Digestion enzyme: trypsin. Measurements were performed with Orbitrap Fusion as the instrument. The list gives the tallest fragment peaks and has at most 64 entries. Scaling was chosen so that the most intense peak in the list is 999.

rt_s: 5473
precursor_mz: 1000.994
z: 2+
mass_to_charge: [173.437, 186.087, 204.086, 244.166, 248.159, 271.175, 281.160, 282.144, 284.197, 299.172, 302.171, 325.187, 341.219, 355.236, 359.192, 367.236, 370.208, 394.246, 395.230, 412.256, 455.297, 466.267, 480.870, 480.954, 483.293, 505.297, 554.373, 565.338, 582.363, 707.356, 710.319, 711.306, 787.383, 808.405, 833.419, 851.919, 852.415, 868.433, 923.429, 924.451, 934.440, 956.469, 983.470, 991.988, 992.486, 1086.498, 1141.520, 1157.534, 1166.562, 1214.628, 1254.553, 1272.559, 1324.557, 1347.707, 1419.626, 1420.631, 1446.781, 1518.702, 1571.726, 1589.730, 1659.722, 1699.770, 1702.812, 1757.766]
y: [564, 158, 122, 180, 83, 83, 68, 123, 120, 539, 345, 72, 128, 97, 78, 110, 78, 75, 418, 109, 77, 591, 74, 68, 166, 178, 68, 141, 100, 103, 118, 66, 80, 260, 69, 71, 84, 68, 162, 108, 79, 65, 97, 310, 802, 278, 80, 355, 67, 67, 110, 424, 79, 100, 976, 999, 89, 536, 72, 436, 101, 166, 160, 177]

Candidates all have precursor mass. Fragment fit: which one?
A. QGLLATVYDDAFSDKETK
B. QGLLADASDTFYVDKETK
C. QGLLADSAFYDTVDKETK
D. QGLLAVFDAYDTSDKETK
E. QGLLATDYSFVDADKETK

D - QGLLAVFDAYDTSDKETK. Number of matched b and y ions: 11 for A, 10 for B, 10 for C, 19 for D and 10 for E.

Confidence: confident, 99%
Peak annotations: b2 (186.087) | y2 (248.159) | a3 (271.175) | b3-18 (281.160) | b3-17 (282.144) | GLL internal (284.197) | b3 (299.172) | GLLA internal (355.236) | y3-18 (359.192) | b4-18 (394.246) | b4-17 (395.230) | b4 (412.256) | a5 (455.297) | b5-17 (466.267) | b5 (483.293) | y4 (505.297) | a6 (554.373) | b6-17 (565.338) | b6 (582.363) | y6 (707.356) | y12^2 (710.319) | y7 (808.405) | y15^2 (851.919) | y15^2 M+1 (852.415) | y8 (923.429) | parent-18^2 (991.988) | parent-17^2 (992.486) | y9 (1086.498) | y10 (1157.534) | y11-18 (1254.553) | y11 (1272.559) | y12 (1419.626) | y12 M+1 (1420.631) | y13 (1518.702) | y14-18 (1571.726) | y14 (1589.730) | y15 (1702.812)